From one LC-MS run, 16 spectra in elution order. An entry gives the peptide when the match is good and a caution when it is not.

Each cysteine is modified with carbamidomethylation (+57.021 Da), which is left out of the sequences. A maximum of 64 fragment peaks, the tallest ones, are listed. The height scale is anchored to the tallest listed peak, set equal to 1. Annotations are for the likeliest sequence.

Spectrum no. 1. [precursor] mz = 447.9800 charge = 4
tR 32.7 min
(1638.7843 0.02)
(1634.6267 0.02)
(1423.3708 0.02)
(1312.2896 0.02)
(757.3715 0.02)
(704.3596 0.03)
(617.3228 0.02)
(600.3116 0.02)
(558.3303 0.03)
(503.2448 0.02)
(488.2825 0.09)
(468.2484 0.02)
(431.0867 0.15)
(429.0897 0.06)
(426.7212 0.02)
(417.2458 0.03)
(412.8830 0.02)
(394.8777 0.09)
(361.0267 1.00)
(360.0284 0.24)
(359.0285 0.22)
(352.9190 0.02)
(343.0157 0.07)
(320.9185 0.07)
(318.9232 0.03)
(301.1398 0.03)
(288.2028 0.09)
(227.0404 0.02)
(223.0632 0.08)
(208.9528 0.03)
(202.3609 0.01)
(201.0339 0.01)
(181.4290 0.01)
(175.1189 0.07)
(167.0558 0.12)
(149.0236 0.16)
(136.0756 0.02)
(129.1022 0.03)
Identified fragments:
  175.1189 y1
  288.2028 y2
  417.2458 y3
  468.2484 b9-18(2+)
  488.2825 y4
  617.3228 y5
  704.3596 y6
Best candidate: GCRPGKPVTMSEAEIR as its M+1 isotope
Certainty: 90%
Chemical formula: C73H126N24O24S2 | Monoisotopic mass: 1786.8818 Da | Bonds covered: 6 of 15 | Observed mass: 1787.891 Da (M+1 peak)

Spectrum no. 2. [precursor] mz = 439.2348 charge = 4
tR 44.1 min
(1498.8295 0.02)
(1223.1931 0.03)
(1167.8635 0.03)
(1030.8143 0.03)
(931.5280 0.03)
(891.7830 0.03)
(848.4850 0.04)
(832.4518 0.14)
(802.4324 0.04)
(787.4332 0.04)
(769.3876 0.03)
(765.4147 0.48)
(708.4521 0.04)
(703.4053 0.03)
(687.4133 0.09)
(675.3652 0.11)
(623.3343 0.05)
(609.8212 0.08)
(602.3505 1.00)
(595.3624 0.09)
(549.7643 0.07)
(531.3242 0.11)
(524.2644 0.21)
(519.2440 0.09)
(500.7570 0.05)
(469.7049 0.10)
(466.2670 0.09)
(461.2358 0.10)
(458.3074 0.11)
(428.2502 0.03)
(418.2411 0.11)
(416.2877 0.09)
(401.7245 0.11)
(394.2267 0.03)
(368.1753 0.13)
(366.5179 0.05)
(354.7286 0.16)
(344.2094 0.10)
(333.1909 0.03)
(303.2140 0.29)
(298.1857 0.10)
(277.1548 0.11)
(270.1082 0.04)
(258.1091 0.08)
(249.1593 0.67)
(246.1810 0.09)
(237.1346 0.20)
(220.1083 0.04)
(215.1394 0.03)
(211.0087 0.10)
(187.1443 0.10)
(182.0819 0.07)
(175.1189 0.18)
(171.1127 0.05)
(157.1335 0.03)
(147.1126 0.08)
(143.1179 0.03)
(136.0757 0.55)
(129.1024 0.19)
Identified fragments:
  175.1189 y1
  237.1346 b2
  303.2140 y2
  344.2094 y6(2+)
  368.1753 b3
  401.7245 y7(2+)
  418.2411 y3
  500.7570 y9-17(2+)
  524.2644 b5
  531.3242 y4
  623.3343 b6
  687.4133 y6
Best candidate: VHMVGVNQSN[+0.9840]GVIDKR
Certainty: 85%
Chemical formula: C73H124N24O24S | Monoisotopic mass: 1752.8941 Da | Precursor error: +9.1 ppm | Bonds covered: 10 of 15 | Observed mass: 1752.910 Da

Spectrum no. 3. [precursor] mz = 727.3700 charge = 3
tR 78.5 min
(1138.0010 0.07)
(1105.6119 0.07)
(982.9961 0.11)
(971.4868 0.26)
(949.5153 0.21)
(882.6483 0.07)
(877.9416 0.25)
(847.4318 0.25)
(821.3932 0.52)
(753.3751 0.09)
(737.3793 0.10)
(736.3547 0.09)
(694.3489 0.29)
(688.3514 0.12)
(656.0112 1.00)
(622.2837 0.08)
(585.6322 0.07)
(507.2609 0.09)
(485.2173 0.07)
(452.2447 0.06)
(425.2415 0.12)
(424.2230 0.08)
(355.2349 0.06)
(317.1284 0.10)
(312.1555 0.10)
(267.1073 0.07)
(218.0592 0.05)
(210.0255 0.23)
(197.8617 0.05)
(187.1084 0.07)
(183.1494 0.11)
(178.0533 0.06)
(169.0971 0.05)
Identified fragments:
  187.1084 a2
  312.1555 b3
  424.2230 y7(2+)
  425.2415 b4
  507.2609 y4
  622.2837 y5
  688.3514 y13(2+)
  821.3932 y15(2+)
  847.4318 y7
  877.9416 y16(2+)
  982.9961 y18(2+)
Best candidate: VDPIIHELEGGTAPKDVCTK as its M+1 isotope
Certainty: 90%
Chemical formula: C94H155N25O32S | Monoisotopic mass: 2178.0991 Da | Bonds covered: 8 of 19 | Observed mass: 2179.088 Da (M+1 peak)

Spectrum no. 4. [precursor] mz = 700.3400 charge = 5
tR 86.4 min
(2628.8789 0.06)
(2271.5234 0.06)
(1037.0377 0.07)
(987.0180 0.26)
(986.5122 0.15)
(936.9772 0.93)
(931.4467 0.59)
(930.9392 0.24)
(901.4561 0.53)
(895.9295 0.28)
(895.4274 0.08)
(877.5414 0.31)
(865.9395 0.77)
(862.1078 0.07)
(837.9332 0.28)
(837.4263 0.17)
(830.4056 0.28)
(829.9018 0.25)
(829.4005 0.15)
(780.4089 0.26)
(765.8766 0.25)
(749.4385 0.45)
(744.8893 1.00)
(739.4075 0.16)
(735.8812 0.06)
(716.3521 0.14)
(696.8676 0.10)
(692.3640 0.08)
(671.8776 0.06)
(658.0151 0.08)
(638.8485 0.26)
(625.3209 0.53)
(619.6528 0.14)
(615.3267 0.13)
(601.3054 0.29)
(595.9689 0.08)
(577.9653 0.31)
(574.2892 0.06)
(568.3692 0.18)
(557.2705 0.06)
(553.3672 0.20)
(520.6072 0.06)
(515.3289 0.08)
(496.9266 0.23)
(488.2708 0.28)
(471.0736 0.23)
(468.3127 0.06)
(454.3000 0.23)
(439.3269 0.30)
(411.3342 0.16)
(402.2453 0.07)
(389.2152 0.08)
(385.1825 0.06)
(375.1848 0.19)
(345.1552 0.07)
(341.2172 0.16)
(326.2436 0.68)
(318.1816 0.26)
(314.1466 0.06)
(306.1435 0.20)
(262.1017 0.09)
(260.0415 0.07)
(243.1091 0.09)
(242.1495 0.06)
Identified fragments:
  242.1495 internal-VAA
  243.1091 internal-AGN
  314.1466 internal-AAGN
  318.1816 b3
  341.2172 internal-IVQ
  389.2152 b4
  402.2453 y3
  488.2708 y8-17(2+)
  496.9266 y12(3+)
  515.3289 y4
  520.6072 y13(3+)
  557.2705 b6-17
  574.2892 b6
  601.3054 y16(3+)
  638.8485 y10(2+)
  658.0151 y18(3+)
  735.8812 y12-18(2+)
  744.8893 y12(2+)
  749.4385 y6
  780.4089 y13(2+)
  837.4263 y14(2+)
  837.9332 y14(2+) M+1
  865.9395 y15(2+)
  877.5414 y7
  901.4561 y16(2+)
  936.9772 y17(2+)
  986.5122 y18(2+)
  987.0180 y18(2+) M+1
  1037.0377 y19(2+)
Best candidate: AVFANADGENSSNFTVAAGNAPDFHDKPHIVQR as its M+1 isotope
Certainty: 75%
Close rivals: AVFANADGEN[+0.9840]SSNFTVAAGNAPDFHDKPHIVQR (prob. 10%); AVFANADGENSSN[+0.9840]FTVAAGNAPDFHDKPHIVQR (prob. 10%)
Observed mass: 3496.664 Da (M+1 peak)

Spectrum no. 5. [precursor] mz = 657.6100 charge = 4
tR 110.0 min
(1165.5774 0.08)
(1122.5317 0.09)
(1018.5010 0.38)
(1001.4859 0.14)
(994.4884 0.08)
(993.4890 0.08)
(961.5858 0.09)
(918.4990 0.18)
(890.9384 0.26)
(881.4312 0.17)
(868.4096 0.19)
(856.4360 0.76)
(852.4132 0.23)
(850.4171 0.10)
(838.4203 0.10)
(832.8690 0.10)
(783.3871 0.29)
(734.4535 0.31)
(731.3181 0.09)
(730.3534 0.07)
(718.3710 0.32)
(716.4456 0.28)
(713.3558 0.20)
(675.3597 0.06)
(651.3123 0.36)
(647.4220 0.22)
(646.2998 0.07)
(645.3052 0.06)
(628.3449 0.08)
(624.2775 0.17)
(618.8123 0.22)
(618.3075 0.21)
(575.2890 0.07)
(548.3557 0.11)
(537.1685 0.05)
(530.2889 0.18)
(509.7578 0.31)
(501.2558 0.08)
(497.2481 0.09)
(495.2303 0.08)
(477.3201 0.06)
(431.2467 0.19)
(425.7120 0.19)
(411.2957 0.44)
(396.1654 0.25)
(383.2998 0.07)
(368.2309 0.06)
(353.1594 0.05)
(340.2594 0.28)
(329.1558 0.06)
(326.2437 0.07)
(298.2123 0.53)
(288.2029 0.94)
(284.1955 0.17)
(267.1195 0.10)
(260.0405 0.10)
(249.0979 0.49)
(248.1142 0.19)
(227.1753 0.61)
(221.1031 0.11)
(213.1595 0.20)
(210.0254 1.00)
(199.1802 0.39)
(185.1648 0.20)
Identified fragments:
  199.1802 a2
  227.1753 b2
  340.2594 b3
  477.3201 b4
  497.2481 y9(2+)
  548.3557 b5
  618.3075 y11(2+)
  618.8123 y11(2+) M+1
  646.2998 y6
  647.4220 b6
  716.4456 b7-18
  718.3710 y13(2+)
  734.4535 b7
  838.4203 y8-18
  856.4360 y8
  881.4312 y17-18(2+)
  961.5858 b10
  993.4890 y9
  994.4884 y9 M+1
  1122.5317 y10
Best candidate: LIIHAVSLGGTESLIEHPLSMSHGK as its M+1 isotope
Certainty: 99%
Chemical formula: C116H192N32O35S | Monoisotopic mass: 2625.3949 Da | Bonds covered: 13 of 24 | Observed mass: 2626.411 Da (M+1 peak)

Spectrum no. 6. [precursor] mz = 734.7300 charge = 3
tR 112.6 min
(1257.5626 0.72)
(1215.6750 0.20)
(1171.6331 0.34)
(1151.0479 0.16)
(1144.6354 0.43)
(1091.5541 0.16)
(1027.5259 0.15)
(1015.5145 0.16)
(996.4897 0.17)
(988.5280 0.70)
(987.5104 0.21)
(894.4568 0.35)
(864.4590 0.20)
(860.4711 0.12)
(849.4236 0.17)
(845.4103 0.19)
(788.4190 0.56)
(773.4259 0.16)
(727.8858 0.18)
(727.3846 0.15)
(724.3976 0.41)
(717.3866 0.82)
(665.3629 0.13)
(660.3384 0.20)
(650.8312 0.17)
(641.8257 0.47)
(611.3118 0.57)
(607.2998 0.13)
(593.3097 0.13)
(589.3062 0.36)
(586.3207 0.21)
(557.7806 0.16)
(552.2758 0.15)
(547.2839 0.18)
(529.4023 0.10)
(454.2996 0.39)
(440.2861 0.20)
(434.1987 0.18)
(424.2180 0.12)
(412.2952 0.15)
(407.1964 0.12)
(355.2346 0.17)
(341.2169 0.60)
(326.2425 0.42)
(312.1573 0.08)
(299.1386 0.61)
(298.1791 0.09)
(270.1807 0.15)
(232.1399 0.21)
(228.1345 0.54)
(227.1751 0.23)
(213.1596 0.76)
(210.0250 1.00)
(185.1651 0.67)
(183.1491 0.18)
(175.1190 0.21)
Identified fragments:
  175.1190 y1
  228.1345 internal-AGV
  232.1399 y2
  355.2346 internal-IAGL
  434.1987 y4
  547.2839 y5
  557.7806 b10(2+)
  641.8257 b12-18(2+)
  650.8312 b12(2+)
  717.3866 y7
  727.3846 y15(2+)
  727.8858 y15(2+) M+1
  788.4190 y8
  849.4236 b7
  987.5104 y19(2+)
  988.5280 y10
  1144.6354 y12
  1215.6750 y13
Best candidate: KVYEIDTHAGVSIAGLLSDGR as its M+1 isotope
Certainty: 99%
Chemical formula: C96H157N27O32 | Monoisotopic mass: 2200.1488 Da | Bonds covered: 14 of 20 | Observed mass: 2201.168 Da (M+1 peak)

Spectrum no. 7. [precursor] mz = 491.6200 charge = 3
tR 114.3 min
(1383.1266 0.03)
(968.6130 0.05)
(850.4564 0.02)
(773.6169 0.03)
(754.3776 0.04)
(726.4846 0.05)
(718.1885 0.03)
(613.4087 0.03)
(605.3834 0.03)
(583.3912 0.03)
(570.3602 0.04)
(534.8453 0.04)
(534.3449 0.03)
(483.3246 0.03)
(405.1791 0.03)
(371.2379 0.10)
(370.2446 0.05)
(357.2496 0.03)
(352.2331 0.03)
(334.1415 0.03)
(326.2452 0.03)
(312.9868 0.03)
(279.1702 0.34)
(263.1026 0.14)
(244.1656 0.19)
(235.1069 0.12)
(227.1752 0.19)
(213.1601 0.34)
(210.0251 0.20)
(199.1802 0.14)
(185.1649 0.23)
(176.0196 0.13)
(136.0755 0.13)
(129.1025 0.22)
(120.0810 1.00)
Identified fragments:
  120.0810 imm. F
  129.1025 y1-18
  199.1802 internal-II-28
  227.1752 internal-II
  235.1069 a2
  244.1656 y2
  263.1026 b2
  334.1415 b3
  357.2496 y3
  370.2446 internal-IQK
  405.1791 b4
  534.3449 y9(2+)
  534.8453 y9(2+) M+1
  605.3834 y11(2+)
  613.4087 y5
  726.4846 y6
  968.6130 y8
Best candidate: FDAAVEIIQKLPK as its M+1 isotope
Certainty: 99%
Chemical formula: C69H114N16O19 | Monoisotopic mass: 1470.8446 Da | Bonds covered: 8 of 12 | Observed mass: 1471.838 Da (M+1 peak)

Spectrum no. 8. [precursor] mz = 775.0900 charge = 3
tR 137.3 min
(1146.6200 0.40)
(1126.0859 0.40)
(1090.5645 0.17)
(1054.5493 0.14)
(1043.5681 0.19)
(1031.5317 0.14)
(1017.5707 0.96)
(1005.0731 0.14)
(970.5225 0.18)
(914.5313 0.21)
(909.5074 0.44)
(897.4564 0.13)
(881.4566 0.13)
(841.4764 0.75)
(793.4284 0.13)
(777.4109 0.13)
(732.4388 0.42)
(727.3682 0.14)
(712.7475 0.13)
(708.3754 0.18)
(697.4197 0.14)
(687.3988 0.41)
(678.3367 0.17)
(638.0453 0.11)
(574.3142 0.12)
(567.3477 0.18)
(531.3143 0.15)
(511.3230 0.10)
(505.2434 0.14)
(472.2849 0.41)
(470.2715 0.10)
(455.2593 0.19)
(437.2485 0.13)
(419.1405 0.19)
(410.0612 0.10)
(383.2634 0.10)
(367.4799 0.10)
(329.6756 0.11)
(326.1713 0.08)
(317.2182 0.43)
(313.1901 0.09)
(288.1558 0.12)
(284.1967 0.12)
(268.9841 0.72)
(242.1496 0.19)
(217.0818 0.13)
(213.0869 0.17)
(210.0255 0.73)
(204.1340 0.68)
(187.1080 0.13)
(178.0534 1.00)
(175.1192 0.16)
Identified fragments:
  187.1080 y2-17
  204.1340 y2
  213.0869 b2
  284.1967 internal-IIG
  317.2182 y3
  326.1713 b3
  455.2593 b9(2+)
  567.3477 b5
  687.3988 y6
  727.3682 y13-17(2+)
  777.4109 y14-18(2+)
  909.5074 b9
  914.5313 y8
  1043.5681 y9
Best candidate: DPLKLPSTGIEQENIEQIIGK as its M+1 isotope
Certainty: 85%
Chemical formula: C102H172N26O35 | Monoisotopic mass: 2321.2478 Da | Bonds covered: 9 of 20 | Observed mass: 2322.248 Da (M+1 peak)

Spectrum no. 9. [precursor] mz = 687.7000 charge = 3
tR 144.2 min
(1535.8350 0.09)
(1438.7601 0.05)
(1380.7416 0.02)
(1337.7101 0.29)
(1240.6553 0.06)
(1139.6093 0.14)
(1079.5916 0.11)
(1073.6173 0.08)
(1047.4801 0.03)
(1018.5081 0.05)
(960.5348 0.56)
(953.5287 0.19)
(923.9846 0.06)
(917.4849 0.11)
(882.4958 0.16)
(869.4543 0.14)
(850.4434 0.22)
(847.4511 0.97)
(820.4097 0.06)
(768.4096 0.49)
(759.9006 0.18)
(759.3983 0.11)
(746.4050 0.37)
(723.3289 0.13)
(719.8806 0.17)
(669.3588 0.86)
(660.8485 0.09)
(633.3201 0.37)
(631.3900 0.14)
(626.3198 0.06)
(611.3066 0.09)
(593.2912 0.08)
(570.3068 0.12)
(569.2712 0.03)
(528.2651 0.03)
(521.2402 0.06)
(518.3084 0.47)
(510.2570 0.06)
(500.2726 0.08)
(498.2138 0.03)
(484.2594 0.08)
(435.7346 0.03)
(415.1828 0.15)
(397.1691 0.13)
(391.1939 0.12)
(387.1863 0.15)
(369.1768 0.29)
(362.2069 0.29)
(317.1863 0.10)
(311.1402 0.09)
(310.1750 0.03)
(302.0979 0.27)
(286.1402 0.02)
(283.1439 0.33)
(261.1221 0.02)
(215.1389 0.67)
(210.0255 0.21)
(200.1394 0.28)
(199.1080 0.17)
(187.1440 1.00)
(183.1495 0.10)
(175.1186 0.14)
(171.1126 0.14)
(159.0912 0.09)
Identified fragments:
  159.0912 imm. W
  171.1126 internal-PT-28
  175.1186 y1
  187.1440 a2
  199.1080 internal-PT
  215.1389 b2
  261.1221 internal-YP
  283.1439 internal-FY-28
  311.1402 internal-FY
  362.2069 b3
  518.3084 y4
  570.3068 y9(2+)
  631.3900 y5
  660.8485 y11-17(2+)
  669.3588 y11(2+)
  719.8806 y12(2+)
  759.3983 y13-18(2+)
  759.9006 y13-17(2+)
  768.4096 y13(2+)
  882.4958 y7
  953.5287 y8
  1139.6093 y9
  1240.6553 y10
  1337.7101 y11
  1438.7601 y12
Best candidate: TLFYPTPTWANHLPVFR as its M+1 isotope
Certainty: 99%
Chemical formula: C101H142N24O23 | Monoisotopic mass: 2059.0680 Da | Bonds covered: 12 of 16 | Observed mass: 2060.078 Da (M+1 peak)

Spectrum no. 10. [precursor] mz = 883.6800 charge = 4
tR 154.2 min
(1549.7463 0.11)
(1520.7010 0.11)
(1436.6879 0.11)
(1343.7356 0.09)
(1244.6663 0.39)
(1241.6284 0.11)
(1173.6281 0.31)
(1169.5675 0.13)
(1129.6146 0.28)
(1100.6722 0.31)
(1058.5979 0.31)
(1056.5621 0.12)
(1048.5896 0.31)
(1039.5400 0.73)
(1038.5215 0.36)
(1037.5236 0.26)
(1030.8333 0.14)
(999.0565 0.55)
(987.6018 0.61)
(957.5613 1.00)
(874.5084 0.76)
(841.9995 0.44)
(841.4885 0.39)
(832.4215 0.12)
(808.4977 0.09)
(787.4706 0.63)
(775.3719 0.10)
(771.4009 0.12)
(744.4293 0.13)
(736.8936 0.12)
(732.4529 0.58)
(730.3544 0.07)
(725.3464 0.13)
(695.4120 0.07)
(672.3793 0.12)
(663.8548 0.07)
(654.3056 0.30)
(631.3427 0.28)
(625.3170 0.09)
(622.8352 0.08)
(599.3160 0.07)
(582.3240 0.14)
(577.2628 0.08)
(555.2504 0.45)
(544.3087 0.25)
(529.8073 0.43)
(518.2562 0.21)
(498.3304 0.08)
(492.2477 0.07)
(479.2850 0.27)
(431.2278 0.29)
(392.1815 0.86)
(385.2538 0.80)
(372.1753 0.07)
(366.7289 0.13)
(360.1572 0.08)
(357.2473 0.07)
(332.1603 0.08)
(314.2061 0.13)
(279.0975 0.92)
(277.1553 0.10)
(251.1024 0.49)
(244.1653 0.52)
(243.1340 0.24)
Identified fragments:
  314.2061 b3
  366.7289 y6(2+)
  372.1753 internal-LEE
  385.2538 y3
  479.2850 y8(2+)
  498.3304 y4
  529.8073 y9(2+)
  622.8352 y11(2+)
  625.3170 b6-18
  663.8548 y12-17(2+)
  672.3793 y12(2+)
  732.4529 y6
  736.8936 y13(2+)
  957.5613 y8
  1058.5979 y9
  1173.6281 y10
  1244.6663 y11
  1343.7356 y12
Best candidate: SLLEEAFADEMEKTSYDVEVADTPQPHIPIR as its M+1 isotope
Certainty: 90%
Chemical formula: C155H240N38O54S | Monoisotopic mass: 3529.6923 Da | Bonds covered: 10 of 30 | Observed mass: 3530.691 Da (M+1 peak)

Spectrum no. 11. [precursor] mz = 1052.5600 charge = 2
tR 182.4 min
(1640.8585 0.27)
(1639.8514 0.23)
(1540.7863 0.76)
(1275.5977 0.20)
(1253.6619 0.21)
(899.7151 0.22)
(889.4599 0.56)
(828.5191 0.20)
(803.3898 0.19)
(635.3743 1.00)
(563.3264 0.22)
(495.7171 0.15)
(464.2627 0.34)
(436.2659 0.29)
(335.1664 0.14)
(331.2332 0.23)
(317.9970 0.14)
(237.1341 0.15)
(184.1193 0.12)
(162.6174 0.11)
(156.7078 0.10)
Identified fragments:
  237.1341 internal-VH
  331.2332 y3
  436.2659 a4
  464.2627 b4
  563.3264 b5
  828.5191 y8
  1253.6619 y11
  1275.5977 b11
  1540.7863 y14
  1639.8514 y15
  1640.8585 y15 M+1
Best candidate: LNVHVDTAFYDLAEAILAK as its M+1 isotope
Certainty: 90%
Chemical formula: C97H151N23O29 | Monoisotopic mass: 2102.1048 Da | Bonds covered: 5 of 18 | Observed mass: 2103.105 Da (M+1 peak)

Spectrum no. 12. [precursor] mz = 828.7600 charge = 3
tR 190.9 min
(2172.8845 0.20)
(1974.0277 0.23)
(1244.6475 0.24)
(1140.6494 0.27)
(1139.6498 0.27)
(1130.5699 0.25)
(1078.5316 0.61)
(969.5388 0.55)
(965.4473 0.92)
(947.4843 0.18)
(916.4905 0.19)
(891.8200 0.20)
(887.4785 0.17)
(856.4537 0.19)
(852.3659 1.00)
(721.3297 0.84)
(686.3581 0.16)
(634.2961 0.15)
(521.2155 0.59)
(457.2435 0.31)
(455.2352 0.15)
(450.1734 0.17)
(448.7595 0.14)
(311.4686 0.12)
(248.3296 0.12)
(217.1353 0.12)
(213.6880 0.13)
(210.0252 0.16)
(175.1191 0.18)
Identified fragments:
  175.1191 y1
  450.1734 y3
  521.2155 y4
  634.2961 y5
  686.3581 b6
  721.3297 y6
  852.3659 y7
  916.4905 b16-18(2+)
  947.4843 y16-17(2+)
  965.4473 y8
  1078.5316 y9
Best candidate: MKPTDIPFFQTVIIMSLACDR as its M+1 isotope
Certainty: 90%
Chemical formula: C111H179N27O31S3 | Monoisotopic mass: 2482.2422 Da | Bonds covered: 9 of 20 | Observed mass: 2483.258 Da (M+1 peak)

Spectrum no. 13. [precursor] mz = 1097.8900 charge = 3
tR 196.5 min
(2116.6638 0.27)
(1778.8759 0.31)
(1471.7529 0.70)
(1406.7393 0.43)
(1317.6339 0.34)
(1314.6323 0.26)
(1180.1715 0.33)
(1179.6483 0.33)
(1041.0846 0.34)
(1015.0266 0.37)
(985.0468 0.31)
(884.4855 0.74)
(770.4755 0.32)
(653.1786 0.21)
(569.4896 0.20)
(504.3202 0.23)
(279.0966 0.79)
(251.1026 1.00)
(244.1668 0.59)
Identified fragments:
  244.1668 y2
  251.1026 a2
  279.0966 b2
  504.3202 y4
  884.4855 y15(2+)
  1041.0846 y18(2+)
  1406.7393 y24(2+)
Best candidate: DYAENDQFQVLSLPYKDNTFALTIFLPK as its M+1 isotope
Certainty: 40%
Close rivals: DYAEN[+0.9840]DQFQVLSLPYKDNTFALTIFLPK (prob. 15%)
Observed mass: 3290.648 Da (M+1 peak)

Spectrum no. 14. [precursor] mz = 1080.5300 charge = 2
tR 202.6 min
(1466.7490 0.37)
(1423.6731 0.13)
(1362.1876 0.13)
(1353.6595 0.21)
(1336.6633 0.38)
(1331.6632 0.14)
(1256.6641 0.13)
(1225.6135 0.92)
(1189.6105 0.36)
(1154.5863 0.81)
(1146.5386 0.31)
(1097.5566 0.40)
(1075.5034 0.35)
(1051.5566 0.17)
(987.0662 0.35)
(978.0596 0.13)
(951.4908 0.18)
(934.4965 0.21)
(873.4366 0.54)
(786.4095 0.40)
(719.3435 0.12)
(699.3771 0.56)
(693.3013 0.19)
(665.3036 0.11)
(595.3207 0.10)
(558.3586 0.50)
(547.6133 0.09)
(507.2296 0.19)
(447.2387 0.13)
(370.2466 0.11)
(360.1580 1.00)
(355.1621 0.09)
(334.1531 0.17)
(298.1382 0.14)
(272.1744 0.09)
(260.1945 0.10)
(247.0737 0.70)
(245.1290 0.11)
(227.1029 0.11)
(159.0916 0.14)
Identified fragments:
  159.0916 imm. W
  245.1290 internal-ML
  247.0737 b2
  260.1945 y2
  334.1531 internal-FW
  360.1580 b3
  447.2387 internal-LFW
  507.2296 b4
  558.3586 y5
  665.3036 a5
  693.3013 b5
  934.4965 y8
  1097.5566 y9
  1154.5863 y10
  1225.6135 y11
  1336.6633 y12-17
  1353.6595 y12
  1466.7490 y13
Best candidate: DMLFWLQAGYFNDGLQLK as its M+1 isotope
Certainty: 99%
Chemical formula: C102H147N23O27S | Monoisotopic mass: 2158.0557 Da | Bonds covered: 11 of 17 | Observed mass: 2159.045 Da (M+1 peak)

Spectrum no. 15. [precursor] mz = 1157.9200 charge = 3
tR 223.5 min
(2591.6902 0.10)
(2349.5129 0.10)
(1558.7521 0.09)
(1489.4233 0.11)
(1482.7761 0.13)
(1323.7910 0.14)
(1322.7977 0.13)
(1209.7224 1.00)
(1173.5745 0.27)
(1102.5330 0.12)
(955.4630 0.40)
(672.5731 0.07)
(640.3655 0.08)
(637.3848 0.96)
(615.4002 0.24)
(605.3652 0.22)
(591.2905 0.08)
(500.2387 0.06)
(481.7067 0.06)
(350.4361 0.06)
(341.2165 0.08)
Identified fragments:
  341.2165 b3
  640.3655 b6
  955.4630 y8
  1102.5330 y9
  1173.5745 y10
  1482.7761 y13
Best candidate: NLILDALGGPSWVSDYTDAPVIAFPAMAQFYK as its M+1 isotope
Certainty: 60%
Observed mass: 3470.738 Da (M+1 peak)

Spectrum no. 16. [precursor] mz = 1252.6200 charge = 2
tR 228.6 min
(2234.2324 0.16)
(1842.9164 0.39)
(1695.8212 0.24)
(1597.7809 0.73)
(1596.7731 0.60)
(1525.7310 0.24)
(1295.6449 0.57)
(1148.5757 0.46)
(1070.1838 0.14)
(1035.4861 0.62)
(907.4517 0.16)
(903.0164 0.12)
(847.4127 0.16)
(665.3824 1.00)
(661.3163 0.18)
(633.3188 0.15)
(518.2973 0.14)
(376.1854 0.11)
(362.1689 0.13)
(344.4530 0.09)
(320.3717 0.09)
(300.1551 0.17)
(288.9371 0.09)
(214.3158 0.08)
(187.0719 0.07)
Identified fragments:
  187.0719 b2
  300.1551 b3
  362.1689 internal-FDV
  376.1854 internal-LFD
  518.2973 y4
  633.3188 y5
  661.3163 b6
  847.4127 y7
  907.4517 b8
  1035.4861 y9
  1148.5757 y10
  1295.6449 y11
  1525.7310 y13
  1596.7731 y14
  1597.7809 y14 M+1
  1695.8212 y15
  1842.9164 y16
Best candidate: DALFDVFVATEFLSTVDDETIR as its M+1 isotope
Certainty: 99%
Chemical formula: C113H171N25O39 | Monoisotopic mass: 2502.2166 Da | Bonds covered: 12 of 21 | Observed mass: 2503.225 Da (M+1 peak)

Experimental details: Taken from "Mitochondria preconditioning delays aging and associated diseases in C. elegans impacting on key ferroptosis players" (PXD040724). Sample species: Caenorhabditis elegans. The sample: material: whole worms; extract: tryptic digest of worm lysate. Peptides were generated by digestion with trypsin. Spectra were acquired on Q Exactive.